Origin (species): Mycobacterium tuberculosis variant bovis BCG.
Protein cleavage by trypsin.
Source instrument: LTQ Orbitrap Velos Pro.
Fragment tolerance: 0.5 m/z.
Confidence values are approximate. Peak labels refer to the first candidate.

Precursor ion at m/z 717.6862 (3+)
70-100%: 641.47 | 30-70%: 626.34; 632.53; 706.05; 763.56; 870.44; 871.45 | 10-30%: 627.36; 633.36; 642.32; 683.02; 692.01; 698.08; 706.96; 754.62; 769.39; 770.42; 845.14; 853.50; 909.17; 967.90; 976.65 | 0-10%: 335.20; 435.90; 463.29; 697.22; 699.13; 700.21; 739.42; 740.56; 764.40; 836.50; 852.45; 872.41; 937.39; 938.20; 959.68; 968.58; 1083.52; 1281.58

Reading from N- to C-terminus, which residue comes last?
Lysine, K.

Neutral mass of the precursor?
2150.037 Da, calculated as (m/z − 1.00728) × 3.

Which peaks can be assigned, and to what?
y3 +TSK at 335.20; y4 +Q at 463.29; y5 +Y at 626.34; y6 +L at 739.42; y7 +N at 853.50; y8 +D at 968.58; y9 +D at 1083.52; y11 +PT at 1281.58; y11++ at 641.47; y12++ +T at 692.01; y17++ at 976.65; b7 at 769.39; b8 +T at 870.44; b8++ at 435.90; b14++ at 763.56; b15++ +Y at 845.14; b16++ +Q at 909.17; b17++ +T at 959.68; y11-H2O++ at 632.53; y12-H2O++ at 683.02; b8-H2O at 852.45; b13-H2O++ at 698.08; b14-H2O++ at 754.62; y5 iso1 at 627.36; y6 iso1 at 740.56; b7 iso1 at 770.42; b8 iso1 at 871.45

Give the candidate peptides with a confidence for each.
AQAVHYVTPTDDNLYQTSK [0.99]

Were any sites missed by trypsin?
No.

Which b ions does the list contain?
b7, b8, b14, b15, b16 and b17.